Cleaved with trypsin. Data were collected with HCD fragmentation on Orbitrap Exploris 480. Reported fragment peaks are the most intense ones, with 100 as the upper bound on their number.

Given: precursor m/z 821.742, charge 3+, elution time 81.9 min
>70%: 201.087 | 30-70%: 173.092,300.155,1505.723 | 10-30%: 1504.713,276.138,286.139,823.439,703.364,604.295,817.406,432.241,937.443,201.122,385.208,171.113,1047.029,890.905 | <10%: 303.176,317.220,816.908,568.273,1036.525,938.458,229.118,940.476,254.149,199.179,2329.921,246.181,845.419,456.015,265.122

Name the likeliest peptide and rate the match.
AEVADVVM[+15.9949]KPQNEVSFVGDDAVK
Confidence: 99%

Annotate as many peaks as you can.
y2 = 246.181 | y3 = 317.220 | y4 = 432.241 | y6 = 604.295 | y7 = 703.364 | y10 = 1036.525 | y14 = 1504.713 | y15++ = 816.908 | y19++ = 1047.029 | b2 = 201.087 | b3 = 300.155 | a2 = 173.092 | int VA = 171.113 | int EV-CO = 201.122 | int EV = 229.118 | int M[+15.9949]K = 276.138 | int VAD = 286.139 | int VADV = 385.208 | int PQNEV = 568.273 | y15++ M+1 = 817.406 | y14 M+1 = 1505.723

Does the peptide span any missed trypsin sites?
None.

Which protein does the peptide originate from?
Probable transcriptional regulatory protein Rmet_0785 (Rmet_0785, Q1LQA5), residues 194 to 216.

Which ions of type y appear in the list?
y2, y3, y4, y6, y7, y10, y14, y15 and y19.